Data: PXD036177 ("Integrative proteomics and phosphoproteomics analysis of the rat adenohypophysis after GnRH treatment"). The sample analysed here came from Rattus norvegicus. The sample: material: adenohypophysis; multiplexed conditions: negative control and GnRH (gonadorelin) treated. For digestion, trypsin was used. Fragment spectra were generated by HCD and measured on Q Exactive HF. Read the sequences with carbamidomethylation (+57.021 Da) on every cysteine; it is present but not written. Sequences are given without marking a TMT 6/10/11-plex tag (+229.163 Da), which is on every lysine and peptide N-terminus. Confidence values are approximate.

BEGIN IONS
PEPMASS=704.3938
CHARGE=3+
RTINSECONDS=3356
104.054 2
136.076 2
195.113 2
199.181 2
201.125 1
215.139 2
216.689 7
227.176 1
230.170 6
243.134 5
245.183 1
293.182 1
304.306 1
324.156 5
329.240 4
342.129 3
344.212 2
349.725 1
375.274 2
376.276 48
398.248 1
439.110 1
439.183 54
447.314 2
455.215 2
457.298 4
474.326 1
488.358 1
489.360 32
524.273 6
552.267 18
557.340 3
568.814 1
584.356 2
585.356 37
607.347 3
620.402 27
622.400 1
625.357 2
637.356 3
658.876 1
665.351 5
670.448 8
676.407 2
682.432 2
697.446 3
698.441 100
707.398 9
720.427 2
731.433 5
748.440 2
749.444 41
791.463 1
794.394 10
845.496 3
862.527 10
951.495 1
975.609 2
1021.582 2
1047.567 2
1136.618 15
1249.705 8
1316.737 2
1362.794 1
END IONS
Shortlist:
1) LPLEYMAICALCAK - fairly confident, 90%
Molecular formula: C89[13C]8H161N19[15N]2O24S3 | Calculated monoisotopic mass: 2110.1395 Da | Precursor mass error: +9.5 ppm | Backbone bonds with an ion: 9 of 13 | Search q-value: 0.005
Fragment ions: 104.054 immonium M, 136.076 immonium Y, 230.170 tag ion, 376.276 y1, 447.314 y2, 607.347 y3, 682.432 b4, 720.427 y4, 791.463 y5, 845.496 b5, 951.495 y6, 1047.567 b7
Probably co-isolated: NLQIPPEDLIEMLK [z=3] - 457.298 b2, 489.360 y2, 585.356 b3, 620.402 y3, 698.441 b4, 749.444 y4, 862.527 y5, 975.609 y6, 1021.582 b7, 1136.618 b8, 1249.705 b9, 1316.737 y9